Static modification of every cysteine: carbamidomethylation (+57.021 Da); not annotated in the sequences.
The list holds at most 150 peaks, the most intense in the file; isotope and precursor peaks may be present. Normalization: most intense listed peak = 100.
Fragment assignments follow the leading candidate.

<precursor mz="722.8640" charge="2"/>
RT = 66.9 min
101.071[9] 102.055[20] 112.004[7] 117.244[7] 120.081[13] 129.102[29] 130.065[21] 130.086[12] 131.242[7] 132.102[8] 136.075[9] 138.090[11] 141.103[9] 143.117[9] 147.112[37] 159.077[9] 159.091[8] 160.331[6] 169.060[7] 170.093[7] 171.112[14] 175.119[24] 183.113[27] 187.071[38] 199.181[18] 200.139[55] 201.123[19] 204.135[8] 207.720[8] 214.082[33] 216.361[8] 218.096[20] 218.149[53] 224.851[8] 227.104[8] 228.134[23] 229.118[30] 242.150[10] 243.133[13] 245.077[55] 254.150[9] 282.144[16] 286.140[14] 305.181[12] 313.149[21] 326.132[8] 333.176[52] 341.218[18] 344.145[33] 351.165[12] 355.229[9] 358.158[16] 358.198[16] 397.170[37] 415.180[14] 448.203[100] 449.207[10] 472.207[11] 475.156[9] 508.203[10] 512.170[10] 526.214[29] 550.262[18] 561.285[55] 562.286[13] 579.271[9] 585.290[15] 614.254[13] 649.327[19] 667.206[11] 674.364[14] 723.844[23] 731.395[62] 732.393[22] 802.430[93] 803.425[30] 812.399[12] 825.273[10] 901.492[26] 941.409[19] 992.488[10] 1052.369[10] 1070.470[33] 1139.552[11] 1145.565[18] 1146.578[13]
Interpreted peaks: {"147.112": "y1 +K", "218.149": "y2 +A", "333.176": "y3 +D", "448.203": "y4 +N[+0.9840]", "561.285": "y5 +I", "674.364": "y6 +I", "731.395": "y7 +G", "802.430": "y8 +A", "901.492": "y9 +V", "1145.565": "y11 +DE", "187.071": "b2 +EG", "415.180": "b4 +LD", "129.102": "y1-18", "130.086": "y1-17", "200.139": "y2-18", "201.123": "y2-17", "649.327": "y13-18^2", "169.060": "b2-18", "282.144": "b3-18", "397.170": "b4-18", "526.214": "b5-18", "102.055": "a1", "159.077": "a2", "143.117": "int. GL-28", "171.112": "int. GL", "228.134": "int. VAG", "229.118": "int. LD", "242.150": "int. AGI", "245.077": "int. DE", "286.140": "int. GLD", "326.132": "int. DEV-18", "341.218": "int. VAGI", "344.145": "int. DEV", "358.158": "int. LDE", "449.207": "y4 13C", "562.286": "y5 13C", "732.393": "y7 13C", "1146.578": "y11 13C"}
Suggested sequence: EGLDEVAGIIN[+0.9840]DAK, 0.99
PTMs: deamidation on N11
Precursor error: +2.9 ppm
Intensity explained: 63%
Bond coverage: 12 of 13
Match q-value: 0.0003
Protein match: Cytoskeleton-associated protein 5 (CKAP5, Q14008)
Position in protein: 879-892
Taxon: Homo sapiens
Stretches of unproven order: E1-G2

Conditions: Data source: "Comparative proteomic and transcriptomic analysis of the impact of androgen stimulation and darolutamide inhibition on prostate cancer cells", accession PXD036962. Organism of origin: Homo sapiens. Recorded for this sample: strain: VCaP; material: prostate cancer cell line. Peptides were produced with trypsin as the protease. Instrument = Q Exactive Plus; fragmentation = HCD.